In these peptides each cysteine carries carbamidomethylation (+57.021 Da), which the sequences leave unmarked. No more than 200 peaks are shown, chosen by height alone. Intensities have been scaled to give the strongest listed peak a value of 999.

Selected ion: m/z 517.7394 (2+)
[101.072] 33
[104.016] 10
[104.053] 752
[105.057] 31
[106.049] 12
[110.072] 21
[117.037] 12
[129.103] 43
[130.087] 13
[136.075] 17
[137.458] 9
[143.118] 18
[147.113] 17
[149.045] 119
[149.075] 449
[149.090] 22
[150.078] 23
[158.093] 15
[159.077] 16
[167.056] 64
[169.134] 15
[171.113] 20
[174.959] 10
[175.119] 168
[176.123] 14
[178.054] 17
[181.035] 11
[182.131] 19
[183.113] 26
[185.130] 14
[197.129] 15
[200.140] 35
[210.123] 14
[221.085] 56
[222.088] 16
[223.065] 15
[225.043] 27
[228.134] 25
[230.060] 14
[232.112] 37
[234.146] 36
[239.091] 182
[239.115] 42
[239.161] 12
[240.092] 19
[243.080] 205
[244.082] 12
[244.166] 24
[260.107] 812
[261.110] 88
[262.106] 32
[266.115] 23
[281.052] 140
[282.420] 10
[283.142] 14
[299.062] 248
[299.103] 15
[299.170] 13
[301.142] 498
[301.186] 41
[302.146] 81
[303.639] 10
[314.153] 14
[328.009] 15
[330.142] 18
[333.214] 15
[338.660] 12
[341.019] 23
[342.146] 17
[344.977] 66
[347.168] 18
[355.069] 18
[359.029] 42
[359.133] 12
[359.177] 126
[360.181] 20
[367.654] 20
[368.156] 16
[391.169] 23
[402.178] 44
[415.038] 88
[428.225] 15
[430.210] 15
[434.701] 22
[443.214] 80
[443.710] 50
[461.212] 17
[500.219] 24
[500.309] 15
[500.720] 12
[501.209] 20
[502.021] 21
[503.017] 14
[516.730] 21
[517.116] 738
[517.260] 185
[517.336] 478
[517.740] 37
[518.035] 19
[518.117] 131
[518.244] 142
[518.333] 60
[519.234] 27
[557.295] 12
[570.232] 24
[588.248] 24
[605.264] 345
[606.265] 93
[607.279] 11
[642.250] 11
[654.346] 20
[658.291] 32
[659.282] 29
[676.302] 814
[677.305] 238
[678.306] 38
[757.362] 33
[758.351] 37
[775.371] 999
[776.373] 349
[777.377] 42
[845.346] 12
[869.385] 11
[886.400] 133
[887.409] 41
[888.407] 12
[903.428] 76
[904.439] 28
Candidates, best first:
#1 MQVASGNGDR | confident
Matched intensity: 54%
Cleavages seen: 7 of 9
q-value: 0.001
From protein: BAG family molecular chaperone regulator 3 (BAG3, O95817)
Position in protein: 10-19
Protein's organism: Homo sapiens
Measured neutral mass: 1033.464 Da
Peptide ends: one end was not made by the enzyme
Stretches of unproven order: S5-G6, G8-D9
Peaks accounted for:
m/z 175.119: y1 +R
m/z 347.168: y3 +GD
m/z 461.212: y4 +N
m/z 605.264: y6 +SG
m/z 676.302: y7 +A
m/z 775.371: y8 +V
m/z 903.428: y9 +Q
m/z 260.107: b2 +MQ
m/z 359.177: b3 +V
m/z 430.210: b4 +A
m/z 158.093: y1-NH3
m/z 330.142: y3-NH3
m/z 501.209: y5-NH3
m/z 658.291: y7-H2O
m/z 757.362: y8-H2O
m/z 758.351: y8-NH3
m/z 886.400: y9-NH3
m/z 443.214: y9-H2O(2+)
m/z 243.080: b2-NH3
m/z 342.146: b3-NH3
m/z 500.219: b5-NH3
m/z 232.112: a2
m/z 517.740: precursor(2+)
m/z 143.118: int. VA-CO
m/z 159.077: int. AS
m/z 171.113: int. VA
m/z 200.140: int. QV-CO
m/z 228.134: int. QV
m/z 299.170: int. QVA
m/z 101.072: imm Q
m/z 104.053: imm M
m/z 105.057: imm M isotope
m/z 176.123: y1 isotope
m/z 244.082: b2-NH3 isotope
m/z 261.110: b2 isotope
m/z 360.181: b3 isotope
m/z 606.265: y6 isotope
m/z 677.305: y7 isotope
m/z 678.306: y7 2nd isotope
m/z 776.373: y8 isotope
m/z 777.377: y8 2nd isotope
m/z 887.409: y9-NH3 isotope
m/z 888.407: y9-NH3 2nd isotope
m/z 904.439: y9 isotope

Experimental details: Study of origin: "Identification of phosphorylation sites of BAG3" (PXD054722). The biological material was derived from Homo sapiens. Recorded for this sample: strain: HEK293; material: cells; genotype: BAG3-FLAG + empty Myc vector; extract: anti-FLAG immunoprecipitate, BAG3 gel band, trypsin digest. Digested with trypsin. Precursors were fragmented using HCD; instrument: Q Exactive.